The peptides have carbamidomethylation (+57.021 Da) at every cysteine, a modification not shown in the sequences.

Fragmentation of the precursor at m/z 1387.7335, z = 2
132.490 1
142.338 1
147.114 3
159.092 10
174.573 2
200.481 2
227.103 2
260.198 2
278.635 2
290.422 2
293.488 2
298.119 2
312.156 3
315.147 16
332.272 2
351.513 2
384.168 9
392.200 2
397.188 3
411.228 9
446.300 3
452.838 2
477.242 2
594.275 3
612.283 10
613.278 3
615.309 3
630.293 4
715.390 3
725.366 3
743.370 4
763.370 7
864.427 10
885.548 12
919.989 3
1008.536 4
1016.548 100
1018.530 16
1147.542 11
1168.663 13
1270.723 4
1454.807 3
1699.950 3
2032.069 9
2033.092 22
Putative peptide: EVWQSLPPGPTQGQTPGEPAASLSVLK, probability 90%
PTMs: none | Formula: C124H196N32O40 | Error: +8.6 ppm | Share of listed intensity explained: 59% | From protein: Ribonuclease P protein subunit p25 (RPP25, Q9BUL9) | Residues the ladder does not order: E1-S5, P7-Q12, G13-T15, P16-E18, P19-L23, S24-V25
Peaks accounted for:
147.114 y1
159.092 imm(W)
227.103 int(EP)
260.198 y2
315.147 int(WQ)
397.188 b3-18
446.300 y4
612.283 b5-18
630.293 b5
725.366 b6-18
743.370 b6
885.548 y9
1016.548 y21^2
1168.663 y12
1454.807 y15
2032.069 y21

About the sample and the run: Taxon: Homo sapiens. For digestion, trypsin was used. The data were collected using HCD fragmentation.